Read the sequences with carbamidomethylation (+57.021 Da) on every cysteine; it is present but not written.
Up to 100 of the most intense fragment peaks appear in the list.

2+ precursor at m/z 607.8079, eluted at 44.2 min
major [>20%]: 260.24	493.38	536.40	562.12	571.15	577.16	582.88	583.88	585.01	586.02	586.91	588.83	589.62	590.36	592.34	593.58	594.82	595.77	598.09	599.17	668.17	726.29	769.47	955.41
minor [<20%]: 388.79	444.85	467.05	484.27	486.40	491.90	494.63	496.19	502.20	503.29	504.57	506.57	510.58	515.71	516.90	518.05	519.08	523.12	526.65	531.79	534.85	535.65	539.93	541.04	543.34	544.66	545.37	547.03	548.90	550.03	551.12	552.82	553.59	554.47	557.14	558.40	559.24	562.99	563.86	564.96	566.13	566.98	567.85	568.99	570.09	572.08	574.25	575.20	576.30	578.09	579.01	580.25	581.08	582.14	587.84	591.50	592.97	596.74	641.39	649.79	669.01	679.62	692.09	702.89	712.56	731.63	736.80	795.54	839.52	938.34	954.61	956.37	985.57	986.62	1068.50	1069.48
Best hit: M(ox)LEEAIDHLK 80%; or MLEEAIDH(ox)LK 10%; or none of these 10%
From protein: Protein MLP2 (MLP2, P40457) | Measured neutral mass: 1213.601 Da
Annotated peaks for the first candidate:
* 260.24 = y2
* 954.61 = y8
* 590.36 = b5
* 955.41 = b8
* 1068.50 = b9
* 591.50 = b5 13C
* 956.37 = b8 13C

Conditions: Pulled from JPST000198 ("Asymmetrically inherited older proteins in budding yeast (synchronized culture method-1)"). Species of origin: Saccharomyces cerevisiae. The study looks for older proteins that are asymmetrically kept by budding yeast mother cells during division. Cells were synchronized in G1 with alpha-factor mating pheromone, then grown through one cycle while newly made proteins were labelled with a stable isotope amino acid. Mother and daughter cells were then separated and analysed in three datasets, each split into fractions. Conditions of this sample: material: mother cells; treatment: alpha-factor synchronization; time: one cell cycle after G1 release; fraction: fraction 4. Digestion protease: trypsin. Analysis was carried out on LTQ Orbitrap. The fragment scans are low resolution (about ±0.5 m/z).